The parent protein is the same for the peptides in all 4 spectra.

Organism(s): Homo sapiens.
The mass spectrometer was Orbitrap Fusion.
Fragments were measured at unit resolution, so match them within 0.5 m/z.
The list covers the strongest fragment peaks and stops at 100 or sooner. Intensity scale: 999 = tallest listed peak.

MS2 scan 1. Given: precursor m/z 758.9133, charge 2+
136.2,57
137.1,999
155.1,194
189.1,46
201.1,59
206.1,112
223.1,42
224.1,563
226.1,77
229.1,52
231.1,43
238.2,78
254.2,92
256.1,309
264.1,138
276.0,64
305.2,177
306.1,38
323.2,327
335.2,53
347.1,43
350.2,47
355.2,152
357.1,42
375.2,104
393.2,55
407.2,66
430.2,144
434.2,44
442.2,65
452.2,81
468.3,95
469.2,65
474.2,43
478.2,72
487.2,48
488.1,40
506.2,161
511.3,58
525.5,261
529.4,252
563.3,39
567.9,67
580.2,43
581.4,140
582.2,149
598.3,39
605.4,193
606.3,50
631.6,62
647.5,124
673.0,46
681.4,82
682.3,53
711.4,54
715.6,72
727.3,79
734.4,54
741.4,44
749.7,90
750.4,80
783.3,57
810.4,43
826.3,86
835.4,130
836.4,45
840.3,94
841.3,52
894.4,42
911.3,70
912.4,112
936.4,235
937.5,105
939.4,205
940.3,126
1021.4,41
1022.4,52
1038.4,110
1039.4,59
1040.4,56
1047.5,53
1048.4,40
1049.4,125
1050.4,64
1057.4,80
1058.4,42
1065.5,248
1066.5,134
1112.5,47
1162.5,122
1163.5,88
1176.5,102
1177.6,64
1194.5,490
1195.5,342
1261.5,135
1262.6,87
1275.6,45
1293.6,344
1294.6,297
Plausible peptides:
1. SK[Label:13C(6)15N(2)]VEETTEHLVTK[Label:13C(6)15N(2)], 99%
Peak labels:
y1: 155.1
y2: 256.1
y3: 355.2
y4: 468.3
y5: 605.4
y6: 734.4
y7: 835.4
y8: 936.4
y9: 1065.5
y10: 1194.5
y11: 1293.6
y11^2: 647.5
b2: 224.1
b3: 323.2
b4: 452.2
b7: 783.3
b8: 912.4
b9: 1049.4
b9^2: 525.5
b10: 1162.5
b11: 1261.5
y1-H2O: 137.1
y2-H2O: 238.2
y9-H2O: 1047.5
y11-H2O: 1275.6
b2-H2O: 206.1
b3-H2O: 305.2
b4-H2O: 434.2
b5-H2O: 563.3
b8-H2O: 894.4
a9: 1021.4
parent-H2O^2: 749.7
y5 13C: 606.3
y7 13C: 836.4
y8 13C: 937.5
b9 13C: 1050.4
y9 13C: 1066.5
b10 13C: 1163.5
y10 13C: 1195.5
b11 13C: 1262.6
y11 13C: 1294.6

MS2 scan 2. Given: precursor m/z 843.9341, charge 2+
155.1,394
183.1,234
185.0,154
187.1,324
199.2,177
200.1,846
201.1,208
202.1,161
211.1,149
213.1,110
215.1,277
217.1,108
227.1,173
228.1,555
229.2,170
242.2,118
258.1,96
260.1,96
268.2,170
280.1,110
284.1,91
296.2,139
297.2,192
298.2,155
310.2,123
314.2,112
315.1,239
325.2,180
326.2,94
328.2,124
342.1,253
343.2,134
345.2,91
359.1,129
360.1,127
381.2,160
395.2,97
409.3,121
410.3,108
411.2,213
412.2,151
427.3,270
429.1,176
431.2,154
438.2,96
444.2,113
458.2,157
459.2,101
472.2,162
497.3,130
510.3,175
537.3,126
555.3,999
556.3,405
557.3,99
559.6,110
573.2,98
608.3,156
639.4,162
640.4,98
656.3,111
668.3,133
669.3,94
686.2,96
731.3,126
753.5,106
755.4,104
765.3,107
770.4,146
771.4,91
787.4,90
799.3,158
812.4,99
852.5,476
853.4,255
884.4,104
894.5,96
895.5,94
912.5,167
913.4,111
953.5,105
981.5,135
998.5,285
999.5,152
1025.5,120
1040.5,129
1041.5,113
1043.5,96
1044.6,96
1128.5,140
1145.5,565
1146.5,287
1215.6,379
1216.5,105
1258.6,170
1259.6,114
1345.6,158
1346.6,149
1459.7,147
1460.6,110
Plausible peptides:
1. NLNSLFNNMEELIK[Label:13C(6)15N(2)], 99%
Peak labels:
y1: 155.1
y2: 268.2
y3: 381.2
y4: 510.3
y5: 639.4
y6: 770.4
y7: 884.4
y8: 998.5
y9: 1145.5
y9^2: 573.2
y10: 1258.6
y11: 1345.6
y12: 1459.7
b2: 228.1
b3: 342.1
b4: 429.1
y9-NH3: 1128.5
b2-NH3: 211.1
b3-NH3: 325.2
b4-H2O: 411.2
a2: 200.1
a3: 314.2
y6 13C: 771.4
y8 13C: 999.5
y9 13C: 1146.5
y10 13C: 1259.6
y11 13C: 1346.6
y12 13C: 1460.6

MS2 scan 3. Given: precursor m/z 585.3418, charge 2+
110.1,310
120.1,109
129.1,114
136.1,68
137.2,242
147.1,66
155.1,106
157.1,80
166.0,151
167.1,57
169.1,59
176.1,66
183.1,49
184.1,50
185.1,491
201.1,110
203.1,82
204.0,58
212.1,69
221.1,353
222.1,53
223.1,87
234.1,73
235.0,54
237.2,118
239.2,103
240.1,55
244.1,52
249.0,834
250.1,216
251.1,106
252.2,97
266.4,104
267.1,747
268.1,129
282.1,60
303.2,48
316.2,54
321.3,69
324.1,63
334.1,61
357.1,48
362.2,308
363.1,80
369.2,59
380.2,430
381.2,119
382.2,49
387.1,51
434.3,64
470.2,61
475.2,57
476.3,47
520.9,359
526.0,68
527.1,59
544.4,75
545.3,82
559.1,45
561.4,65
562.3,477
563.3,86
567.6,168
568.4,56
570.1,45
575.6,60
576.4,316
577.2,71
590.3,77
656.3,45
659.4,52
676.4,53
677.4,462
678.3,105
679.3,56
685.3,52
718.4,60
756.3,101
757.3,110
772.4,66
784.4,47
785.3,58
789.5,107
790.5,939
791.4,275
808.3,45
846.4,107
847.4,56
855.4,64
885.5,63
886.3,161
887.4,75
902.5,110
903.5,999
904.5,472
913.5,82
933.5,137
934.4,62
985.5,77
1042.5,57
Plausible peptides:
1. EHLLDQLK[Label:13C(6)15N(2)]R[Label:13C(6)15N(4)], 99%
Peak labels:
y1: 185.1
y2: 321.3
y3: 434.3
y4: 562.3
y5: 677.4
y6: 790.5
y7: 903.5
y8^2: 520.9
b2: 267.1
b3: 380.2
b8: 985.5
y2-H2O: 303.2
y4-H2O: 544.4
y4-NH3: 545.3
y5-H2O: 659.4
y6-H2O: 772.4
y7-H2O: 885.5
b2-H2O: 249.0
b3-H2O: 362.2
b4-H2O: 475.2
b5-H2O: 590.3
b6-H2O: 718.4
a2: 239.2
parent-H2O^2: 576.4
immonium H: 110.1
b3-H2O 13C: 363.1
b3 13C: 381.2
y4 13C: 563.3
y5 13C: 678.3
y6 13C: 791.4
y7 13C: 904.5

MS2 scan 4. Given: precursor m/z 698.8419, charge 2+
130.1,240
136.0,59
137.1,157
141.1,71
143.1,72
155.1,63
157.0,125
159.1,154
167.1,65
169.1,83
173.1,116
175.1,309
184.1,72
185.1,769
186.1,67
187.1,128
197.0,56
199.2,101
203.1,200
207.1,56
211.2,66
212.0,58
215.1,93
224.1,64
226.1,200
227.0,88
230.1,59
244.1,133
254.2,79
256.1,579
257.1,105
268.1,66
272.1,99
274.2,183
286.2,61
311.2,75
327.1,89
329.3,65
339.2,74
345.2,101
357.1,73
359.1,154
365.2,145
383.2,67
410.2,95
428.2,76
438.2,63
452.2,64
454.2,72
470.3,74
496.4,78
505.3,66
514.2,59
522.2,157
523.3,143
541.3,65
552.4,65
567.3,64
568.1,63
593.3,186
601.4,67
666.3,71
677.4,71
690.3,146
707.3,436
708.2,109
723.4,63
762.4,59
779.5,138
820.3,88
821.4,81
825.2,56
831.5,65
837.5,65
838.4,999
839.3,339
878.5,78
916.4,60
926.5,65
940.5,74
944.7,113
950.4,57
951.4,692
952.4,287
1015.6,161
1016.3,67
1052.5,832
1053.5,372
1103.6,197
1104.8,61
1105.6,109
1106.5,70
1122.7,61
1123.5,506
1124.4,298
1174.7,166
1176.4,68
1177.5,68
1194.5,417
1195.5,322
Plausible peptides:
1. TTAATLMNAYSSR[Label:13C(6)15N(4)], 99%
Peak labels:
y1: 185.1
y2: 272.1
y3: 359.1
y4: 522.2
y5: 593.3
y6: 707.3
y7: 838.4
y8: 951.4
y9: 1052.5
y10: 1123.5
y11: 1194.5
b2: 203.1
b3: 274.2
b4: 345.2
y1-H2O: 167.1
y2-H2O: 254.2
y7-H2O: 820.3
y10-H2O: 1105.6
y11-H2O: 1176.4
y11-NH3: 1177.5
b3-H2O: 256.1
b4-H2O: 327.1
b5-H2O: 428.2
b6-H2O: 541.3
a2: 175.1
immonium Y: 136.0
y6 13C: 708.2
y7 13C: 839.3
y8 13C: 952.4
y9 13C: 1053.5
y10 13C: 1124.4
y11 13C: 1195.5

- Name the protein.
  Kinesin-like protein KIF11 (KIF11, P52732).

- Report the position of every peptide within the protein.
  TTAATLMNAYSSR (222-234), NLNSLFNNMEELIK (537-550), EHLLDQLKR (945-953), SKVEETTEHLVTK (1033-1045).

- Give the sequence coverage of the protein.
  49 of 1056 residues covered (5%).